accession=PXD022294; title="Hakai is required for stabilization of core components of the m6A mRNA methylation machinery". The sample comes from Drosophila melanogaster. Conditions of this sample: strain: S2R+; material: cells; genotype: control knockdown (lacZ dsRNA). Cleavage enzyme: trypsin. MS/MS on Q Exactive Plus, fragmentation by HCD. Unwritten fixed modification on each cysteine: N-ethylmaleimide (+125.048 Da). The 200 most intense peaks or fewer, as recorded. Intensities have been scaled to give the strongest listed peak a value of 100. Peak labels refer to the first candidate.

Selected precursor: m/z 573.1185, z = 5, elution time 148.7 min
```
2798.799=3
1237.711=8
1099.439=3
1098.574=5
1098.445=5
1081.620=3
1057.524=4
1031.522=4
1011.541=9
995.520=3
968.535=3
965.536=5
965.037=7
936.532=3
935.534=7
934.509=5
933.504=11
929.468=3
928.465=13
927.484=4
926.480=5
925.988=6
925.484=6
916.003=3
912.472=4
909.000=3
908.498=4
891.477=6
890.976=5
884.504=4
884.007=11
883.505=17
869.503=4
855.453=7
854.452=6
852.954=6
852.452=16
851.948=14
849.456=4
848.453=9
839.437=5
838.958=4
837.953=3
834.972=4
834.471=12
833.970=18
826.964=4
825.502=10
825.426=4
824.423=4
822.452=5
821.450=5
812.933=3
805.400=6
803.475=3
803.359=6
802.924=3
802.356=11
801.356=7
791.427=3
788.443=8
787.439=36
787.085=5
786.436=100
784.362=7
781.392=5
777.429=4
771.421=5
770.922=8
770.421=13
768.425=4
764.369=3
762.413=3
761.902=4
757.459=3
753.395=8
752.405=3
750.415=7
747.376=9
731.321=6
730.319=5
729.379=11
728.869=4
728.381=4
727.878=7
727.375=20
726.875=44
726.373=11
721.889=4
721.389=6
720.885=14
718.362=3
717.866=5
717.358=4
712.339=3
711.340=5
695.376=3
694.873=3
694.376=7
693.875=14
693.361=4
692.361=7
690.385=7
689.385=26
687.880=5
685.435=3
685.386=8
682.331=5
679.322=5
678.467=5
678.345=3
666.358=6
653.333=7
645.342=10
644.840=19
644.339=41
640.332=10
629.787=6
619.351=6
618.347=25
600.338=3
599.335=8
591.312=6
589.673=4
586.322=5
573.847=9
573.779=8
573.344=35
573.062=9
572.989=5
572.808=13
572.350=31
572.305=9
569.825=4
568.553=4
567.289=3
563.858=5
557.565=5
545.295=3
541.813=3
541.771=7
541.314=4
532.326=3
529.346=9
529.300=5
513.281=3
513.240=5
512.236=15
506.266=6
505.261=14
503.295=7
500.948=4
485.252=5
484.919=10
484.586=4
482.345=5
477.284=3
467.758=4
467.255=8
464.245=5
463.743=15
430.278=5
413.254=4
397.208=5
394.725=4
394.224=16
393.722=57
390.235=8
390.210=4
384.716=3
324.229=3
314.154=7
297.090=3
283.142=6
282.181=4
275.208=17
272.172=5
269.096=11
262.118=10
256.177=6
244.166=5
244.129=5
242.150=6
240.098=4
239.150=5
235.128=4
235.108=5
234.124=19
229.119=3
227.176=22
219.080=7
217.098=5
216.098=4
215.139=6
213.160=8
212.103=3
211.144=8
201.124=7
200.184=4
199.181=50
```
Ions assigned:
275.21 → y2
390.24 → y3
505.26 → y4
618.35 → y5
689.39 → y6
786.44 → y7
393.72 → y7²⁺
933.50 → y8
467.26 → y8²⁺
513.28 → y13³⁺
812.93 → y14²⁺
890.98 → y16²⁺
227.18 → b2
482.35 → b4
678.47 → b6
825.50 → b7
413.25 → b7²⁺
477.28 → b8²⁺
1081.62 → b9
541.31 → b9²⁺
569.83 → b10²⁺
1237.71 → b11
833.97 → b15²⁺
883.51 → b16²⁺
965.04 → b17²⁺
244.13 → y4-H2O²⁺
768.43 → y7-H2O
384.72 → y7-H2O²⁺
199.18 → a2
282.18 → int PAI
397.21 → int PAID
512.24 → int PAIDD
640.33 → int PAIDDK
200.18 → a2 iso1
394.22 → y7²⁺ iso1
394.73 → y7²⁺ iso2
467.76 → y8²⁺ iso1
506.27 → y4 iso1
513.24 → int PAIDD iso1
541.81 → b9²⁺ iso1
619.35 → y5 iso1
690.39 → y6 iso1
787.44 → y7 iso1
788.44 → y7 iso2
834.47 → b15²⁺ iso1
834.97 → b15²⁺ iso2
884.01 → b16²⁺ iso1
884.50 → b16²⁺ iso2
891.48 → y16²⁺ iso1
934.51 → y8 iso1
965.54 → b17²⁺ iso1
Shortlist:
1. LLVRPVM(+15.99)QQGVSKVDVYFPAIDDKK (prob. 99%)
Mods: oxidation on M7; Mass error: +1.4 ppm; From protein: Glucosidase II subunit alpha (GCS2alpha, Q7KMM4); Observed mass: 2860.556 Da; Order not shown by the fragments: V3-R4, P5-V6, K13-D15